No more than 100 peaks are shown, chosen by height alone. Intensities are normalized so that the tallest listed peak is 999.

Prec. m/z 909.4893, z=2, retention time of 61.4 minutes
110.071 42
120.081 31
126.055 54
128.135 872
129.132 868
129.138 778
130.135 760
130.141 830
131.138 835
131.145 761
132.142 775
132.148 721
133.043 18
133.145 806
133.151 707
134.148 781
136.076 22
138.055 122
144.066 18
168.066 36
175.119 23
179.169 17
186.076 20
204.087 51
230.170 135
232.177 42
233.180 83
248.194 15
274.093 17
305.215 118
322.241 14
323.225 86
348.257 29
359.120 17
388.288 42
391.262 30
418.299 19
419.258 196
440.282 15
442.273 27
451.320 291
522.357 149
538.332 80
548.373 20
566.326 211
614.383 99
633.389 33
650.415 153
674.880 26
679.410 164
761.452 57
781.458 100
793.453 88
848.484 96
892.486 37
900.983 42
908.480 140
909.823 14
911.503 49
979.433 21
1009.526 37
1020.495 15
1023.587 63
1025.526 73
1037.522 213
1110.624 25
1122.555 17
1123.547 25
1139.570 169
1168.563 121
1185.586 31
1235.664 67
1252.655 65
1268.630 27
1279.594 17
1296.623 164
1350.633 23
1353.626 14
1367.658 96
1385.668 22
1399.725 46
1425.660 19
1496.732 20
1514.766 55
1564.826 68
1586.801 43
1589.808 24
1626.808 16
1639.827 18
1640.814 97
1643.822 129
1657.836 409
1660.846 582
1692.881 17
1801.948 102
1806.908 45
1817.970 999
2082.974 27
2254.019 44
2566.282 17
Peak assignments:
| m/z | ion |
|---|---|
| 451.320 | y(1)+ |
| 522.357 | y(2)+ |
| 650.415 | y(3)+ |
| 781.458 | y(4)+ |
| 1025.526 | y(6)+ |
| 1139.570 | y(7)+ |
| 1252.655 | y(8)+ |
| 1399.725 | y(9)+ |
| 419.258 | b(1)+ |
| 566.326 | b(2)+ |
| 679.410 | b(3)+ |
| 793.453 | b(4)+ |
| 1037.522 | b(6)+ |
| 1168.563 | b(7)+ |
| 1296.623 | b(8)+ |
| 1367.658 | b(9)+ |
| 633.389 | y(3)-NH3+ |
| 892.486 | y(5)-H2O+ |
| 1020.495 | b(6)-NH3+ |
| 1279.594 | b(8)-NH3+ |
| 1350.633 | b(9)-NH3+ |
| 391.262 | a(1)+ |
| 538.332 | a(2)+ |
| 1009.526 | a(6)+ |
| 1268.630 | a(8)+ |
| 900.983 | prec-NH3++ |
| 1817.970 | prec+ |
| 359.120 | internal-NDE |
| 120.081 | F immonium |
| 305.215 | tag ion |
| 128.135 | tag reporter |
| 129.132 | tag reporter |
| 129.138 | tag reporter |
| 130.135 | tag reporter |
| 130.141 | tag reporter |
| 131.138 | tag reporter |
| 131.145 | tag reporter |
| 132.142 | tag reporter |
| 132.148 | tag reporter |
| 133.145 | tag reporter |
| 133.151 | tag reporter |
| 134.148 | tag reporter |
Best match: [TMTpro]-NFINDEMQAK[TMTpro]
Confidence: 0.99
Modified residues: a TMTpro tag on the N-terminus and a TMTpro tag on K10
Calculated monoisotopic mass: 1816.9639 Da
Matched intensity: 79%
Cleavages seen: 8 of 9
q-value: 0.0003
From protein: Protein-L-isoaspartate O-methyltransferase domain-containing protein 1 (Pcmtd1, A0A8I5YBY9)
Position in protein: 264-273
Species: Rattus norvegicus
Stretches of unproven order: D5-E6

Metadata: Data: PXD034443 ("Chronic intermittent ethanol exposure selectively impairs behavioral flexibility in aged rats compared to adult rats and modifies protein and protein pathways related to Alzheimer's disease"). The sample derives from Rattus norvegicus. Experimental condition: material: hippocampus; time: aged (70 weeks old at start); tmt mix: ethanol gavage and water gavage rats; fraction: 2. Protease used: trypsin. Analysis was carried out on Q Exactive HF.